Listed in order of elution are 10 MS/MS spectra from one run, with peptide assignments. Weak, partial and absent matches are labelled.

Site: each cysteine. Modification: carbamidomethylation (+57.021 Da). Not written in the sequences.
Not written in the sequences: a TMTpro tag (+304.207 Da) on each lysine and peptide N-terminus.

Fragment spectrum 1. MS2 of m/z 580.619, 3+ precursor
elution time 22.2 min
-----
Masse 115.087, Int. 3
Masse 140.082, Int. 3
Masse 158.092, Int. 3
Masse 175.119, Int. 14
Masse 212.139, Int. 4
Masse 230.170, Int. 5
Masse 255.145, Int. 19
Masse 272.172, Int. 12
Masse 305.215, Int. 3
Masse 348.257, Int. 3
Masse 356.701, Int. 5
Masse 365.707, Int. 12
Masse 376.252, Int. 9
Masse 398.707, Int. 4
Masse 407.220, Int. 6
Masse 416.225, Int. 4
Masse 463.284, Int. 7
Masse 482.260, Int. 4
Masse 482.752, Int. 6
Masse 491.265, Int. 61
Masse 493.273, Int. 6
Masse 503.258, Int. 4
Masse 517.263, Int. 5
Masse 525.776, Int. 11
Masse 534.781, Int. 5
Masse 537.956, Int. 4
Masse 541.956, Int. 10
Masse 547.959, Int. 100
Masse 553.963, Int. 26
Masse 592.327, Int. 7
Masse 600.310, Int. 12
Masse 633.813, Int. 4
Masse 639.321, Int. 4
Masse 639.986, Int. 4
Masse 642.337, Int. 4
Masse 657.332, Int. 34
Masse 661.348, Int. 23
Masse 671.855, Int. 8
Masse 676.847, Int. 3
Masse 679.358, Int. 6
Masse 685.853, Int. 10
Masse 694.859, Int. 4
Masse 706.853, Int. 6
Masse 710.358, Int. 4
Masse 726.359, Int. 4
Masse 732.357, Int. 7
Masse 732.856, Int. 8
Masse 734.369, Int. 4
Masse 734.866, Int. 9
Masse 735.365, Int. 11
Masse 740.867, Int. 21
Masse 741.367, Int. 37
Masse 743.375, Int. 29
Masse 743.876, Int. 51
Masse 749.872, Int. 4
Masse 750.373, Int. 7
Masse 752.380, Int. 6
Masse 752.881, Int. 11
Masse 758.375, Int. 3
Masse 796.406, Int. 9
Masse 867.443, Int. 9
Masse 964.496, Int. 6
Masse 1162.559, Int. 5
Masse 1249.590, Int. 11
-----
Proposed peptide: ASES(+79.97)PARGPSGSPR - 99%
Marked peaks: 158.09 -> y(1)-NH3; 175.12 -> y(1); 255.15 -> y(2)-NH3; 272.17 -> y(2); 305.22 -> tag ion; 348.26 -> a(1); 376.25 -> b(1); 398.71 -> y(8)-NH3++; 407.22 -> y(8)++; 416.23 -> y(4); 463.28 -> b(2); 482.26 -> y(10)-H2O++; 482.75 -> y(10)-NH3++; 491.27 -> y(10)++; 493.27 -> b(7)-H3PO4++; 503.26 -> y(5); 525.78 -> y(11)-H3PO4++; 547.96 -> precursor-H3PO4+++; 592.33 -> b(3); 600.31 -> y(6); 633.81 -> y(13)-H3PO4++; 639.32 -> y(7)-H2O; 642.34 -> b(11)-H3PO4++; 657.33 -> y(7); 661.35 -> b(4)-H3PO4; 685.85 -> b(12)-H3PO4++; 796.41 -> y(8)-NH3; 867.44 -> y(9)-NH3; 964.50 -> y(10)-NH3

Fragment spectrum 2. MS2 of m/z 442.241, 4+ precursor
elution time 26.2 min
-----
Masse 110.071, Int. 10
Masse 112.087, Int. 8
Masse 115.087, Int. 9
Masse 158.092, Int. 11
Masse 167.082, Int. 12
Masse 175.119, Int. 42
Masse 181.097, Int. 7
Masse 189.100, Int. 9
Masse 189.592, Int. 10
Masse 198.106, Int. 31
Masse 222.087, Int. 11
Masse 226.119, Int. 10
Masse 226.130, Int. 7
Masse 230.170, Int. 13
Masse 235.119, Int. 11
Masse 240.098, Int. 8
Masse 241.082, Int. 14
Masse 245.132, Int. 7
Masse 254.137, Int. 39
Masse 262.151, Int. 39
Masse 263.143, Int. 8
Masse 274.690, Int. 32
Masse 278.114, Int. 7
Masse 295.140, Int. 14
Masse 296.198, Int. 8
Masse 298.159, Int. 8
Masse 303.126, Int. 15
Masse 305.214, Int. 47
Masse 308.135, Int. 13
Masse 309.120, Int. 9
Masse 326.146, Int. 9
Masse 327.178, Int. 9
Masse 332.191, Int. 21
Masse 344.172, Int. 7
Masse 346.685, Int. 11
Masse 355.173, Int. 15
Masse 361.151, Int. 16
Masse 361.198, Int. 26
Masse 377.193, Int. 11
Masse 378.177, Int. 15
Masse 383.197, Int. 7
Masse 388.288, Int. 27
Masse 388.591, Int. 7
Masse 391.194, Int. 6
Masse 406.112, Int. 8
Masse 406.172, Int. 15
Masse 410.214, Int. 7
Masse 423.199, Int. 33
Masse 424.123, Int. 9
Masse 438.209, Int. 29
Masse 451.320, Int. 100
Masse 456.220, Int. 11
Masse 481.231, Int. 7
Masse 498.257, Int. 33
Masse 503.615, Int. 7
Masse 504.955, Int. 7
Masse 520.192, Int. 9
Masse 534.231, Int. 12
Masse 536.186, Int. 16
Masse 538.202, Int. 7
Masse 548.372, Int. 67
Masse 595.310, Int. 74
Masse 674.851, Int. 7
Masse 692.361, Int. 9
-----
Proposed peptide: RSDS(+79.97)LKESR - 80% / RS(+79.97)DSLKESR - 5%
Positional isomers that this scan does not fully resolve.
Marked peaks under the best match: 112.09 -> imm(R-NH3); 158.09 -> y(1)-NH3; 175.12 -> y(1); 262.15 -> y(2); 305.21 -> tag ion; 332.19 -> b(3)++; 391.19 -> y(3)

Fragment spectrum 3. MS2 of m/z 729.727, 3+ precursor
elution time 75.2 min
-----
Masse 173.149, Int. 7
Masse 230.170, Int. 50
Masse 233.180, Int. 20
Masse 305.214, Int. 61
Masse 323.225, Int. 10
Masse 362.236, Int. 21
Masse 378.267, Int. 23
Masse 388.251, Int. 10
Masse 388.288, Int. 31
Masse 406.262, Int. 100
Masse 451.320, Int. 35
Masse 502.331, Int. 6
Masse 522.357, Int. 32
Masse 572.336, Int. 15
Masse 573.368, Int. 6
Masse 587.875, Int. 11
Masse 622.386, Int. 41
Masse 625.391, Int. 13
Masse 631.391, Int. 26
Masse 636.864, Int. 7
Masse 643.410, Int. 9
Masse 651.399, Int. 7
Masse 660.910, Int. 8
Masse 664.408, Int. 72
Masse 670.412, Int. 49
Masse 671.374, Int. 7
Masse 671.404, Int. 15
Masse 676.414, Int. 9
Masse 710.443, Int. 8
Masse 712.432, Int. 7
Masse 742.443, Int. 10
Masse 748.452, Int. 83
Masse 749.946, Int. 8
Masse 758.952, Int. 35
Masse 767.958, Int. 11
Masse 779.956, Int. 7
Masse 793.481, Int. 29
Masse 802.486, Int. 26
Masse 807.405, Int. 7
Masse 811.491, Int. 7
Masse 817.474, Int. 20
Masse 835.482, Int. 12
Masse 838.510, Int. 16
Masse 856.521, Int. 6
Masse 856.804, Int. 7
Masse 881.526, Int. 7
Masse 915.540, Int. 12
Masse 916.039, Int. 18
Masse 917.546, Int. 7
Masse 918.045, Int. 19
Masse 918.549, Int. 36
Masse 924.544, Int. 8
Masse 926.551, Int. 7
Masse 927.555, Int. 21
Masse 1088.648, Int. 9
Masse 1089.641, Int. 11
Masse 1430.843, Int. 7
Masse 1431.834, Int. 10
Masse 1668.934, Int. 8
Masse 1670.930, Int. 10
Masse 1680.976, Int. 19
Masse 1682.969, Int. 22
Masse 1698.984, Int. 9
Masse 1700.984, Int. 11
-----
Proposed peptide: TPS(+79.97)VAKS(+79.97)PEAK - 95% / T(+79.97)PSVAKS(+79.97)PEAK - 5%
Positional isomers that this scan does not fully resolve.
Marked peaks under the best match: 305.21 -> tag ion; 378.27 -> a(1); 406.26 -> b(1); 451.32 -> y(1); 522.36 -> y(2); 572.34 -> b(3)-H3PO4; 587.88 -> b(6)-H3PO4++; 625.39 -> y(6)-H3PO4++; 636.86 -> b(6)++; 651.40 -> y(3); 660.91 -> y(7)-H3PO4++; 671.37 -> b(7)-H3PO4++; 671.40 -> b(4)-H3PO4; 710.44 -> y(8)-H3PO4++; 742.44 -> b(5)-H3PO4; 748.45 -> y(4); 817.47 -> y(5)-H3PO4

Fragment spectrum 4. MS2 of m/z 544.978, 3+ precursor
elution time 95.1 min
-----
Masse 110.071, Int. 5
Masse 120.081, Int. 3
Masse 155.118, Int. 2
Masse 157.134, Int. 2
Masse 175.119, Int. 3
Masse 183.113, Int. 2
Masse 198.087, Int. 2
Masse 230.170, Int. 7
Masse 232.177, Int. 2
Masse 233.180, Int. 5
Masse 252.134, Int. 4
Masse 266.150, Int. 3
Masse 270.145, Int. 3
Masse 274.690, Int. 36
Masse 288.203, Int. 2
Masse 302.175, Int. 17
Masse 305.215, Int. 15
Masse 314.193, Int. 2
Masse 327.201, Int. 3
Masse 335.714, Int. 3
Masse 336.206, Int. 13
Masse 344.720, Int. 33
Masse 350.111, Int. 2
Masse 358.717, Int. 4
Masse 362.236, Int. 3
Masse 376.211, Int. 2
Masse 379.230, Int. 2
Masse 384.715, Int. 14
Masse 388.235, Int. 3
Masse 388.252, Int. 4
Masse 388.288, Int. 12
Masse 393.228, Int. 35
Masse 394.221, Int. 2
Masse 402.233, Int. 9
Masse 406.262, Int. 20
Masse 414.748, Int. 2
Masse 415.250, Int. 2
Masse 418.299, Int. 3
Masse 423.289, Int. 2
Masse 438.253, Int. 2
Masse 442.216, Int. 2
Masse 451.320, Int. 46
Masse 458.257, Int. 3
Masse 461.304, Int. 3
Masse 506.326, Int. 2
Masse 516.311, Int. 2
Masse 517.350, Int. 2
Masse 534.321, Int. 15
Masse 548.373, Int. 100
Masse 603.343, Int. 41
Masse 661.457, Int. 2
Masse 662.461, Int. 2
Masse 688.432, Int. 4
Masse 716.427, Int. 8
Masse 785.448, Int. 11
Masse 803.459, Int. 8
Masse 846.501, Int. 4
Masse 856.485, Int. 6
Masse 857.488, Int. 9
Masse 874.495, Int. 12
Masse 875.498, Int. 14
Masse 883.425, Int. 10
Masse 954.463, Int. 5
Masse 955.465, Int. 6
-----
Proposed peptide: TQS(+79.97)LSALPK - 99%
Marked peaks: 274.69 -> y(2)++; 305.22 -> tag ion; 406.26 -> b(1); 451.32 -> y(1); 506.33 -> a(2); 516.31 -> b(2)-H2O; 534.32 -> b(2); 548.37 -> y(2); 603.34 -> b(3)-H3PO4; 661.46 -> y(3); 716.43 -> b(4)-H3PO4; 803.46 -> b(5)-H3PO4; 874.50 -> b(6)-H3PO4; 883.43 -> b(5)-H2O; 954.46 -> b(6)-H2O

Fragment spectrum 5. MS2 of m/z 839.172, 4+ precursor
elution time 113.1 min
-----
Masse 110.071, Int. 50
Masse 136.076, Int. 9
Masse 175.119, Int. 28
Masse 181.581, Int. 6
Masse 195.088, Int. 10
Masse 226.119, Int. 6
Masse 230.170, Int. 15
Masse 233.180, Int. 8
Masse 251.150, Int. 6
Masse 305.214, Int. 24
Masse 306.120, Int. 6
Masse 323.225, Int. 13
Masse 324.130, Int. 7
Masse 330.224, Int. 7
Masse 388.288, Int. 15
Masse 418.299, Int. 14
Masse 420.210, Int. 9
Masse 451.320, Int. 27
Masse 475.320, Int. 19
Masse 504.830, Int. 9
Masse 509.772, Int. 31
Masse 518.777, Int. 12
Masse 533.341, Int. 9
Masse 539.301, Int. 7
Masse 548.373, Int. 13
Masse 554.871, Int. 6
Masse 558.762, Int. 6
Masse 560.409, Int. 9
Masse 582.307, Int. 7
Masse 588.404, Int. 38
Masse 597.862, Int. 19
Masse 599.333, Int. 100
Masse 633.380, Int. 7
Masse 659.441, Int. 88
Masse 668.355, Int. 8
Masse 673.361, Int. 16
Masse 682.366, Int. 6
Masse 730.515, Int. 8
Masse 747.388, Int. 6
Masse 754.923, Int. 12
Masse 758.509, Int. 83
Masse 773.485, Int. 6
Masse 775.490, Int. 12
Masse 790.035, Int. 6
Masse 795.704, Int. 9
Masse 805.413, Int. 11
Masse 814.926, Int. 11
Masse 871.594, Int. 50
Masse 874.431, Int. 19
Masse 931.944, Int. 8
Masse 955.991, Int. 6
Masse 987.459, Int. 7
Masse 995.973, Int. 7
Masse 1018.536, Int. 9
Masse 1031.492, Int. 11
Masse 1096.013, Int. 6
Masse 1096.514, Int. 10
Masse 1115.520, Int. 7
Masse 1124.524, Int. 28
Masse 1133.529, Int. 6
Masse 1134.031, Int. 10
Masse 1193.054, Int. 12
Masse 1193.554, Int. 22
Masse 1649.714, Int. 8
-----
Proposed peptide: LGIAVIHGEAQDAESDLVDGRHS(+79.97)PPMVR - 99%
Marked peaks: 110.07 -> imm(H); 175.12 -> y(1); 195.09 -> internal HG; 251.15 -> internal IH; 305.21 -> tag ion; 306.12 -> internal HGE-H2O; 324.13 -> internal HGE; 418.30 -> b(1); 475.32 -> b(2); 504.83 -> b(7)++; 509.77 -> y(9)-H3PO4++; 533.34 -> b(8)++; 558.76 -> y(9)++; 560.41 -> a(3); 582.31 -> y(5)-NH3; 588.40 -> b(3); 597.86 -> b(9)++; 599.33 -> y(5); 633.38 -> b(10)++; 659.44 -> b(4); 668.36 -> y(6)-H3PO4; 673.36 -> y(12)-H3PO4++; 730.52 -> a(5); 754.92 -> b(12)++; 758.51 -> b(5); 805.41 -> y(7)-H3PO4; 871.59 -> b(6); 874.43 -> y(16)-H3PO4++; 931.94 -> y(17)-H3PO4++; 955.99 -> b(16)++; 995.97 -> y(18)-H3PO4++; 1018.54 -> y(9)-H3PO4; 1031.49 -> y(19)-H3PO4++; 1096.01 -> y(20)-H3PO4++; 1096.51 -> y(20)-H3PO4++ iso1; 1124.52 -> y(21)-H3PO4++; 1193.05 -> y(22)-H3PO4++; 1193.55 -> y(22)-H3PO4++ iso1

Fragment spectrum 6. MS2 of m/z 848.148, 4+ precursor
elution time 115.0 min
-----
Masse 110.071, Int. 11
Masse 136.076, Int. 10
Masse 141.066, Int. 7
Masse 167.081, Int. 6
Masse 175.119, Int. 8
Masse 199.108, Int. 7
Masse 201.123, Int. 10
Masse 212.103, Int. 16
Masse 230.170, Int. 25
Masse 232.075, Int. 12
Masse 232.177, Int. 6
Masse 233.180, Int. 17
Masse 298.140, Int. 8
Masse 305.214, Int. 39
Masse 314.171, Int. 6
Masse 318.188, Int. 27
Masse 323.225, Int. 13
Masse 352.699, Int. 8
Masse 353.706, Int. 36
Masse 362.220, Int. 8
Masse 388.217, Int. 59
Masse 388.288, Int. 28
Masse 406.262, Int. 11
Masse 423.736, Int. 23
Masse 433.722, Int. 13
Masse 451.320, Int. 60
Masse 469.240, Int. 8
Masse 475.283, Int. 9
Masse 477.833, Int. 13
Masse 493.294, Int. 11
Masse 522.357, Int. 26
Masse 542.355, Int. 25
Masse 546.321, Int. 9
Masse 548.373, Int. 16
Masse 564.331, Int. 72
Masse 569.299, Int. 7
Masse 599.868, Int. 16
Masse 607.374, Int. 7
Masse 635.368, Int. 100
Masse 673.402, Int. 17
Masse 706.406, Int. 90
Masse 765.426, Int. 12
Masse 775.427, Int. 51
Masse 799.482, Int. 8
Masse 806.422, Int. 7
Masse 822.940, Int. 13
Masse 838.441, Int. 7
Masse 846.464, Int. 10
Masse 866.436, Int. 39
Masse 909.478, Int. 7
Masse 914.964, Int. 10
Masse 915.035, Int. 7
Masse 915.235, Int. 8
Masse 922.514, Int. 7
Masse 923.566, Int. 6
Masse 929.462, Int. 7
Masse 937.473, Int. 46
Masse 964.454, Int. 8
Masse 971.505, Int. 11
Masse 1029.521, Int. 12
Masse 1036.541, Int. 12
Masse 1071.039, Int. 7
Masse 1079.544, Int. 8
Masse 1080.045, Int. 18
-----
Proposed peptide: TSAAACAVTDLS(+79.97)DDS(+79.97)DFDEKAK - 85% / TSAAACAVT(+79.97)DLSDDS(+79.97)DFDEKAK - 10%
Positional isomers that this scan does not fully resolve.
Marked peaks under the best match: 201.12 -> internal VT; 232.08 -> internal AC; 305.21 -> tag ion; 406.26 -> b(1); 451.32 -> y(1); 475.28 -> b(2)-H2O; 477.83 -> y(3)++; 493.29 -> b(2); 522.36 -> y(2); 542.36 -> y(4)++; 546.32 -> b(3)-H2O; 564.33 -> b(3); 599.87 -> y(5)++; 607.37 -> a(4); 635.37 -> b(4); 673.40 -> y(6)++; 706.41 -> b(5); 765.43 -> y(8)-H3PO4++; 822.94 -> y(9)-H3PO4++; 838.44 -> a(6); 866.44 -> b(6); 909.48 -> a(7); 937.47 -> b(7); 1036.54 -> b(8)

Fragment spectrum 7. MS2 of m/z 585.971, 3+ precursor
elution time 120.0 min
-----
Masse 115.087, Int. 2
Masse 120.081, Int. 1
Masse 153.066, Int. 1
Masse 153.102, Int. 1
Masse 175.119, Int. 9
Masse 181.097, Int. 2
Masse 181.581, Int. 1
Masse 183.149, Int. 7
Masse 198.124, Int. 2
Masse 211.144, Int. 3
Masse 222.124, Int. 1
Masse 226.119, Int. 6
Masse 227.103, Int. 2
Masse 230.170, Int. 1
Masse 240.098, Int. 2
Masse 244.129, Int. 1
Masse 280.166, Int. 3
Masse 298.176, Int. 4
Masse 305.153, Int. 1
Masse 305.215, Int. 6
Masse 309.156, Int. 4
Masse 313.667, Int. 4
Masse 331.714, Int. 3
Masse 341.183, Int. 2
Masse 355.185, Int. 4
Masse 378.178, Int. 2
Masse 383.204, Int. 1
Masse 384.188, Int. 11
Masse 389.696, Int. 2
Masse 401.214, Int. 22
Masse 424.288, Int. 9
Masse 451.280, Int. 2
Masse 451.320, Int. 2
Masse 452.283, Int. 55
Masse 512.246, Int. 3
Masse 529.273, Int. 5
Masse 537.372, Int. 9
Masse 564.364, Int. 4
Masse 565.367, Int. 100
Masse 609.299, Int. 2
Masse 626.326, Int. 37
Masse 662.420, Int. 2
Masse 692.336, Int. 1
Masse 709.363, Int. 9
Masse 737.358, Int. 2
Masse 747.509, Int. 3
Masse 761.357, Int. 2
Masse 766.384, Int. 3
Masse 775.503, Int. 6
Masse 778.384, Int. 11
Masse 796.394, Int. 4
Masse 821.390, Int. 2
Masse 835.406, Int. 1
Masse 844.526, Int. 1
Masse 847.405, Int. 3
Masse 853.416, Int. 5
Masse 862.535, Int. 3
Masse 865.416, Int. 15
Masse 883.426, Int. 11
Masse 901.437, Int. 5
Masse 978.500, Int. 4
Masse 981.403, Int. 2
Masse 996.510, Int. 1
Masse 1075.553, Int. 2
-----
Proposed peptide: FLPISST(+79.97)PQPER - 98%
Marked peaks: 120.08 -> imm(F); 175.12 -> y(1); 183.15 -> internal LP-CO; 198.12 -> internal PQ-CO; 211.14 -> internal LP; 226.12 -> internal PQ; 227.10 -> internal PE; 280.17 -> internal PIS-H2O; 298.18 -> internal PIS; 305.15 -> y(5)-NH3++; 305.22 -> tag ion; 313.67 -> y(5)++; 355.19 -> y(6)-H3PO4++; 383.20 -> y(3)-H2O; 384.19 -> y(3)-NH3; 401.21 -> y(3); 424.29 -> a(1); 452.28 -> b(1); 512.25 -> y(4)-NH3; 529.27 -> y(4); 537.37 -> a(2); 565.37 -> b(2); 609.30 -> y(5)-NH3; 626.33 -> y(5); 662.42 -> b(3); 709.36 -> y(6)-H3PO4; 747.51 -> a(4); 775.50 -> b(4); 796.39 -> y(7)-H3PO4; 844.53 -> b(5)-H2O; 862.54 -> b(5); 883.43 -> y(8)-H3PO4; 981.40 -> y(8); 996.51 -> y(9)-H3PO4

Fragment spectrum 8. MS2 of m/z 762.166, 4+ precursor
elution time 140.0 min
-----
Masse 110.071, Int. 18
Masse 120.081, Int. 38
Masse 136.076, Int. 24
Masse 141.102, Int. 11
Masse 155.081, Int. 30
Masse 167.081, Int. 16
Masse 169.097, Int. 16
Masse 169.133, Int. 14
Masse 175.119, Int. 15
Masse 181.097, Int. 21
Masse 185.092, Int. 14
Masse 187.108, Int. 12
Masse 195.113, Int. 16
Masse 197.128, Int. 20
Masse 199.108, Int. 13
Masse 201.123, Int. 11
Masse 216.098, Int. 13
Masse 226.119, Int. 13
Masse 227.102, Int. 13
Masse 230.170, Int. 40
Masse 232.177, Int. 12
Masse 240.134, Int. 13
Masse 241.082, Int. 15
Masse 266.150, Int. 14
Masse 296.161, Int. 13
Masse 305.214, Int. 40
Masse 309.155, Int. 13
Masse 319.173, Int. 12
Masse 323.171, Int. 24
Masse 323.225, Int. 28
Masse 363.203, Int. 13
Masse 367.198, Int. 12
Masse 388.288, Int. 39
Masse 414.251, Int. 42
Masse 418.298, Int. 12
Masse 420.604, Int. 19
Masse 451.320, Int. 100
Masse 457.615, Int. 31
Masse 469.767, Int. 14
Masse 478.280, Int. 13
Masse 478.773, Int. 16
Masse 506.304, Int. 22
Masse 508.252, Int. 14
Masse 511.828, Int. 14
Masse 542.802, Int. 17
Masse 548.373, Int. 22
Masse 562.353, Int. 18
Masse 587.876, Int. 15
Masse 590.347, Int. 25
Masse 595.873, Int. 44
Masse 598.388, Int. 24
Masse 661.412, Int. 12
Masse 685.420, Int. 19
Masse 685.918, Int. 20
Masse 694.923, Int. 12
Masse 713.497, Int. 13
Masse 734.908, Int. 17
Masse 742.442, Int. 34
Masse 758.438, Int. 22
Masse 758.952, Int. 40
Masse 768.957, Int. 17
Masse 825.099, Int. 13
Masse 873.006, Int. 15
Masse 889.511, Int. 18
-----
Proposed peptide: KLGDVS(+79.97)PTQIDVSQFGSFK - 98%
Marked peaks: 120.08 -> imm(F); 305.21 -> tag ion; 451.32 -> y(1); 511.83 -> b(4)++; 595.87 -> b(6)-H3PO4++; 598.39 -> y(2); 685.42 -> y(3); 694.92 -> b(8)-H3PO4++; 734.91 -> b(8)-H2O++; 742.44 -> y(4); 758.95 -> b(9)-H3PO4++; 873.01 -> b(11)-H3PO4++; 889.51 -> y(5)

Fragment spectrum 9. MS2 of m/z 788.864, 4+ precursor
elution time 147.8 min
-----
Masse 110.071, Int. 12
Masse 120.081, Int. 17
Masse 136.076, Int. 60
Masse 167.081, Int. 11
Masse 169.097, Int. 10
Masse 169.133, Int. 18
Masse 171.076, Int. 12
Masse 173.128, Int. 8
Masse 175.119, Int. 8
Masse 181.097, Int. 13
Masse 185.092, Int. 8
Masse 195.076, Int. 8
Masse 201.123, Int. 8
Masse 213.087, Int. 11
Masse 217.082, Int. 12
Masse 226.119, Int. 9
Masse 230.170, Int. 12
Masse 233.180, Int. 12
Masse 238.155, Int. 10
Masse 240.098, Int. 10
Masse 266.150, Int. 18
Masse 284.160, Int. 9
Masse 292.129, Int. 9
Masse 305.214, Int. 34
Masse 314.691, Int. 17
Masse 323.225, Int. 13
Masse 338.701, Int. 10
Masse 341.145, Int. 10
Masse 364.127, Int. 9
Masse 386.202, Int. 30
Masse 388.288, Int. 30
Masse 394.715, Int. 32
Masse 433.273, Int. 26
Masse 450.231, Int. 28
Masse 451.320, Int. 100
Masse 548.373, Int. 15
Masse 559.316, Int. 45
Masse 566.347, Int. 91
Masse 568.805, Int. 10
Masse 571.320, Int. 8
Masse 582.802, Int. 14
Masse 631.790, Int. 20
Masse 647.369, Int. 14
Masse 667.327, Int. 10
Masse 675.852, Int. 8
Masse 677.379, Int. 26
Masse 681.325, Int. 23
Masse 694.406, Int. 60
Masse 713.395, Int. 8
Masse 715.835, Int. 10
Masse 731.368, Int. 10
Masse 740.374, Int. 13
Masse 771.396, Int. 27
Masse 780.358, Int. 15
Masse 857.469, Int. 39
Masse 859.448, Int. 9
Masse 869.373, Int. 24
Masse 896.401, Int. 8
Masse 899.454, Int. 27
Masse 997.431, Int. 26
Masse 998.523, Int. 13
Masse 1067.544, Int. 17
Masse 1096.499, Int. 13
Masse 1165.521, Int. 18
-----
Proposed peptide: QGS(+79.97)PDQVS(+79.97)PVSEMTSTSLYQDK - 90%
Marked peaks: 136.08 -> imm(Y); 173.13 -> internal SL-CO; 185.09 -> internal PD-CO; 201.12 -> internal SL; 213.09 -> internal PD; 217.08 -> internal SE; 266.15 -> internal PVS-H2O; 284.16 -> internal PVS; 292.13 -> internal YQ; 305.21 -> tag ion; 338.70 -> y(3)-H2O++; 341.15 -> internal PDQ; 364.13 -> internal VS(+79.97)P; 433.27 -> b(1); 451.32 -> y(1); 559.32 -> b(3)-H3PO4; 566.35 -> y(2); 677.38 -> y(3)-NH3; 694.41 -> y(3); 771.40 -> b(5)-H3PO4; 857.47 -> y(4); 869.37 -> b(5); 899.45 -> b(6)-H3PO4; 997.43 -> b(6); 998.52 -> b(7)-H3PO4; 1096.50 -> b(7); 1165.52 -> b(8)-H3PO4

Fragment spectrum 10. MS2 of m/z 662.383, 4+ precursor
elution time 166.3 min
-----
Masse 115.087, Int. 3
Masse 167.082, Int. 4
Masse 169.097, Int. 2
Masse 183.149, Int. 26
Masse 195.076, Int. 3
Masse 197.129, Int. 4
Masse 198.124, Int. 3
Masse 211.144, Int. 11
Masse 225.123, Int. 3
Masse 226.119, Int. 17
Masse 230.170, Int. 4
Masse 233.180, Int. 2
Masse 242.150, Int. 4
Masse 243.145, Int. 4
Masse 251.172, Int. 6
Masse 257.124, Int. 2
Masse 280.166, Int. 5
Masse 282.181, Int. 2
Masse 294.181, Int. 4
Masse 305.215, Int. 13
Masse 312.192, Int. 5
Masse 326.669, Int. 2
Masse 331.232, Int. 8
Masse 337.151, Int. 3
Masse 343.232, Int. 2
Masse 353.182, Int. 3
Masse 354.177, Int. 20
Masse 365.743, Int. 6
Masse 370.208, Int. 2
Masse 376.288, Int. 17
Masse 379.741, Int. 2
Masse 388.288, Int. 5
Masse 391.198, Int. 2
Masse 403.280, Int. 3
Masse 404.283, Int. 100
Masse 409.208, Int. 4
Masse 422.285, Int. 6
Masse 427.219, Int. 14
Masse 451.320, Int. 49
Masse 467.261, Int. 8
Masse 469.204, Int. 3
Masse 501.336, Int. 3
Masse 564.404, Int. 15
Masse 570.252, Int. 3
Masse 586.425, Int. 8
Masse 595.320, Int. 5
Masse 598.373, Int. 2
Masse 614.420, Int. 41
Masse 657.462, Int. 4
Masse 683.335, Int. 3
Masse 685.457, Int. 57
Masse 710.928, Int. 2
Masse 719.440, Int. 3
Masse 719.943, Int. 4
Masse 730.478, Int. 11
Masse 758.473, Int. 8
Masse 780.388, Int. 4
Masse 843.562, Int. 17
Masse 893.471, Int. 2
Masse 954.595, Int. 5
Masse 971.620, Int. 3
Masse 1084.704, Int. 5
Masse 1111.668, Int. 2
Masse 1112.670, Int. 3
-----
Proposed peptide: VPLAPITDPQQLQLS(+79.97)PLK - 99%
Marked peaks: 169.10 -> internal AP; 183.15 -> internal PL-CO; 198.12 -> internal PQ-CO; 211.14 -> internal PL; 226.12 -> internal PQ; 242.15 -> internal QL; 257.12 -> internal QQ; 282.18 -> internal PLA; 294.18 -> internal PIT-H2O; 305.22 -> tag ion; 312.19 -> internal PIT; 331.23 -> y(3)++; 354.18 -> internal PQQ; 365.74 -> y(4)-H3PO4++; 370.21 -> internal QQL; 376.29 -> a(1); 404.28 -> b(1); 422.29 -> y(5)-H3PO4++; 427.22 -> internal PITD; 451.32 -> y(1); 467.26 -> internal PQQL; 469.20 -> internal DPQQ; 501.34 -> b(2); 564.40 -> y(2); 586.43 -> a(3); 595.32 -> internal PQQLQ; 614.42 -> b(3); 657.46 -> a(4); 685.46 -> b(4); 719.44 -> y(10)-H3PO4++; 719.94 -> y(10)-H3PO4++ iso1; 730.48 -> y(4)-H3PO4; 843.56 -> y(5)-H3PO4; 971.62 -> y(6)-H3PO4; 1084.70 -> y(7)-H3PO4; 1111.67 -> b(8); 1112.67 -> b(8) iso1

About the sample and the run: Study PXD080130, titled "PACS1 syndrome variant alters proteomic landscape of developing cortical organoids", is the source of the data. Biological source: Homo sapiens. Sample details: material: cortical organoids. Enzymatic digestion was performed using trypsin. How were the spectra acquired? On Orbitrap Fusion Lumos, using HCD.